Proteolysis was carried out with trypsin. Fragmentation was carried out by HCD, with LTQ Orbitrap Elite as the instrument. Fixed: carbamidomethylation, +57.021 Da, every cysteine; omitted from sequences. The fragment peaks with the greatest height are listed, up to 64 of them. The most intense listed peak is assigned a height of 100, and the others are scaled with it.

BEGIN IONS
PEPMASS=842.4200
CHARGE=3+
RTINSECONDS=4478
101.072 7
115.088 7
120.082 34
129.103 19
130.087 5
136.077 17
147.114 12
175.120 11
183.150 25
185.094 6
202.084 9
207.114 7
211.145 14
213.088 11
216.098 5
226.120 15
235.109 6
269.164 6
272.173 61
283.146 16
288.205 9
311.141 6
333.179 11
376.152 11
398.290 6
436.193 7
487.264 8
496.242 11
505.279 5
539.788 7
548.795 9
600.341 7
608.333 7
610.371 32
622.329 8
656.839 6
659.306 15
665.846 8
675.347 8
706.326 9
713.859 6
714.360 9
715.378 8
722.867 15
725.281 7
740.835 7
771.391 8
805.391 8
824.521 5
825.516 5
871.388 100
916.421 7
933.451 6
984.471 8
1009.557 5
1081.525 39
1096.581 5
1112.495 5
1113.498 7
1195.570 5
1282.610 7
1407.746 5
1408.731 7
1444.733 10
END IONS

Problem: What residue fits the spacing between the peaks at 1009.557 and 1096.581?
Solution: Gap: 87.024 | Match: serine (S) | Residue mass: 87.032

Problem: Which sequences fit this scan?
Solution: IKRPDPSSQSFSNPIPDYYGEK
Probability: 0.99

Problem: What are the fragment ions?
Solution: [(147.114, "y1"), (333.179, "y3"), (496.242, "y4"), (659.306, "y5"), (871.388, "y7"), (436.193, "y7++"), (984.471, "y8"), (1081.525, "y9"), (1195.570, "y10"), (1282.610, "y11"), (398.290, "b3"), (610.371, "b5"), (1009.557, "b9"), (505.279, "b9++"), (1096.581, "b10"), (548.795, "b10++"), (622.329, "b11++"), (665.846, "b12++"), (1444.733, "b13"), (722.867, "b13++"), (771.391, "b14++"), (129.103, "y1-H2O"), (130.087, "y1-NH3"), (539.788, "b10-H2O++"), (656.839, "b12-H2O++"), (713.859, "b13-H2O++"), (714.360, "b13-NH3++"), (183.150, "int PI-CO"), (185.094, "int PS"), (202.084, "int SN"), (207.114, "int SF-CO"), (211.145, "int PI"), (213.088, "int PD"), (216.098, "int SQ"), (235.109, "int SF"), (376.152, "int PDY"), (725.281, "int PDYYGE"), (101.072, "imm. Q"), (120.082, "imm. F"), (136.077, "imm. Y")]

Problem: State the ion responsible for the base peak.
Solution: m/z 871.388 is labelled y7, which refers to the last 7 residues (PDYYGEK), charge 1+.

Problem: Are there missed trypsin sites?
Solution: The peptide has 1, after K2.